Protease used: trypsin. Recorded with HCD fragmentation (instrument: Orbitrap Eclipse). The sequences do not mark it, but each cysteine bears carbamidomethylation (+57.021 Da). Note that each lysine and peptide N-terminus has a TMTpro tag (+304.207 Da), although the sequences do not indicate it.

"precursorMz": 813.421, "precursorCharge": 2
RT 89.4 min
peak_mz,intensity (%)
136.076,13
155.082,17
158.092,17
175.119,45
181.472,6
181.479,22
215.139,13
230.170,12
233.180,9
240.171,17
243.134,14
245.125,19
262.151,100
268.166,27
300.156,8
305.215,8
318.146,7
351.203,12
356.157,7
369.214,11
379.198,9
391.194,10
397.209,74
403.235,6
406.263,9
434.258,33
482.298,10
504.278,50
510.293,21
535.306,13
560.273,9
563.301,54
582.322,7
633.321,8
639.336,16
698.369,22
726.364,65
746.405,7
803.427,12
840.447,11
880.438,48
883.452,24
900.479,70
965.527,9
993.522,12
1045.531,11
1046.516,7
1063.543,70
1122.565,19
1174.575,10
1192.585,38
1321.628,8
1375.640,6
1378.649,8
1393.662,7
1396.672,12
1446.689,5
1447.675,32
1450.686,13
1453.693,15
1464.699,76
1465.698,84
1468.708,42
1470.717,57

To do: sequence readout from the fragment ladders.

At charge 2+, a precursor m/z of 813.421 gives a neutral mass of 1624.827 Da.

y ladder, starting at 19.018 for water plus a proton, read from the C-terminus:
y1 175.119: +156.101 = R
y2 262.151: +87.032 = S
y3 391.194: +129.043 = E
y4 504.278: +113.084 = L/I
y5 633.321: +129.043 = E
y6 746.405: +113.084 = L/I
y7 803.427: +57.022 = G
y8 900.479: +97.052 = P
y9 1063.543: +163.064 = Y
y10 1192.585: +129.042 = E
Interval from the last y ion to the full peptide (MH+): 433.25 = E with the terminal +304.21

b ladder (N-terminus first), start = proton (1.007):
b1 434.258: +433.251 = E with the terminal +304.21
b2 563.301: +129.043 = E
b3 726.364: +163.063 = Y
b5 880.438: +154.074 = a gap that may be G + P (this step gives no order)
b6 993.522: +113.084 = L/I
b7 1122.565: +129.043 = E

The peptide assignment is EEYPGIEIESR, for which the calculated mass is 1624.827 Da. Caveat: nothing in these steps tells L from I.

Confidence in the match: 99%
Peak labels:
| m/z | ion |
|---|---|
| 262.151 | y(2)+ |
| 397.209 | internal PGIE |
| 900.479 | y(8)+ |
| 1063.543 | y(9)+ |
| 726.364 | b(3)+ |
| 563.301 | b(2)+ |
| 504.278 | y(4)+ |
| 880.438 | b(5)+ |
| 175.119 | y(1)+ |
| 1192.585 | y(10)+ |
| 434.258 | b(1)+ |
| 268.166 | internal PGI |
| 883.452 | y(8)-NH3+ |
| 698.369 | a(3)+ |
| 510.293 | internal PGIEI |
| 1122.565 | b(7)+ |
| 245.125 | y(2)-NH3+ |
| 155.082 | internal PG |
| 158.092 | y(1)-NH3+ |
| 639.336 | internal PGIEIE |
| 243.134 | internal IE |
| 136.076 | imm. Y |
| 535.306 | a(2)+ |
| 215.139 | internal IE-CO |
| 993.522 | b(6)+ |
| 803.427 | y(7)+ |
| 1045.531 | y(9)-H2O+ |
| 391.194 | y(3)+ |
| 1174.575 | y(10)-H2O+ |
| 406.263 | a(1)+ |
| 965.527 | a(6)+ |
| 633.321 | y(5)+ |
| 305.215 | tag ion |
| 300.156 | internal GIE |
| 1046.516 | y(9)-NH3+ |
| 318.146 | internal YPG |
| 746.405 | y(6)+ |